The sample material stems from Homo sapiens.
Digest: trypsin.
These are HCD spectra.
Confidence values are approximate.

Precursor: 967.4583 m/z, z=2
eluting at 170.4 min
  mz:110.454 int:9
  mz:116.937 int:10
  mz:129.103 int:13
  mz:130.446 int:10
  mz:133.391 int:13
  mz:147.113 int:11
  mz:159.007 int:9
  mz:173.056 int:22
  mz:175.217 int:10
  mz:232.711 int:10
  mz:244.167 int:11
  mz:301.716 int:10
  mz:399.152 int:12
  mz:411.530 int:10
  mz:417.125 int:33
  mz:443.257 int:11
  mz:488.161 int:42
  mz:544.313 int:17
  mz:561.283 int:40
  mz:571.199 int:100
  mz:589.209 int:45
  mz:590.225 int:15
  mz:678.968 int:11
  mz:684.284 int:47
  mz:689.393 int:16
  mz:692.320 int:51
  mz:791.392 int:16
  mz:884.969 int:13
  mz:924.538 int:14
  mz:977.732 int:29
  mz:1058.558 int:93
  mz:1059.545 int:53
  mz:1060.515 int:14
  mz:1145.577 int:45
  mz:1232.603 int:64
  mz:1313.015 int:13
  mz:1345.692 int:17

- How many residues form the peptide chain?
  It has 18 residues.

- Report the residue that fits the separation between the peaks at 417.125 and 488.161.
  Delta = 71.036; match: alanine (A) (residue mass 71.037).

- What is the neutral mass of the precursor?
  From (m/z − 1.00728) × 2 we get 1932.902 Da.

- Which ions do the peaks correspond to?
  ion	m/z
b_1	173.056
b_3	417.125
b_4	488.161
y_5	561.283
b_5-H2O	571.199
b_5	589.209
b_6-H2O	684.284
y_6	692.320
y_7	791.392
y_10	1058.558
y_11	1145.577
y_12	1232.603
y_13	1345.692

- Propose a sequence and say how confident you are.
  #1 (+43.01)-EEDATLSSPAVVMPTMGR	very strong, 99%